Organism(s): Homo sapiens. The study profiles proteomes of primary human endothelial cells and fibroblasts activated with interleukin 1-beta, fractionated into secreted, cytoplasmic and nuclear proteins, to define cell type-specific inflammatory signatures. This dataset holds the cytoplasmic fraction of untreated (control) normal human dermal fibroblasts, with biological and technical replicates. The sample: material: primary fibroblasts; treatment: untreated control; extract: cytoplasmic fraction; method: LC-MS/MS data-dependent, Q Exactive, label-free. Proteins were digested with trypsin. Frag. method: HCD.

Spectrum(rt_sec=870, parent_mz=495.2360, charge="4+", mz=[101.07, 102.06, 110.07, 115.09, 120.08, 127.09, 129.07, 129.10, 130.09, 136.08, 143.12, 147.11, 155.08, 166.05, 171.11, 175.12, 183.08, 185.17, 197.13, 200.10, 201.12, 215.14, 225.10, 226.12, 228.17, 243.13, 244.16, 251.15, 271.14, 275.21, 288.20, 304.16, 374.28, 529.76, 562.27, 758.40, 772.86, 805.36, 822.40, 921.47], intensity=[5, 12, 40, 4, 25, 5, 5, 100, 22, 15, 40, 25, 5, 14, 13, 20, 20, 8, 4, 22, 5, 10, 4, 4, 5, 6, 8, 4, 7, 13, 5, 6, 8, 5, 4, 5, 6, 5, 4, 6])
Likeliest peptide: AQAVLEEDHYGM(ox)EDVKK - 90%
Modified residues: oxidation on M12
Monoisotopic mass: 1976.9150 Da
Error: -0.0 ppm
Explained intensity: 58%
Bonds covered: 6 of 16
Source protein: Lon protease homolog, mitochondrial (LONP1, P36776)
Protein's organism: Homo sapiens
Observed mass: 1976.915 Da
Interpreted peaks: 129.10 -> y1-H2O; 110.07 -> imm. H; 147.11 -> y1; 200.10 -> b2; 130.09 -> y1-NH3; 183.08 -> b2-NH3; 136.08 -> imm. Y; 275.21 -> y2; 102.06 -> imm. E; 374.28 -> y3; 271.14 -> b3; 921.47 -> y8-CH4SO; 101.07 -> imm. Q; 758.40 -> y7-CH4SO; 822.40 -> y7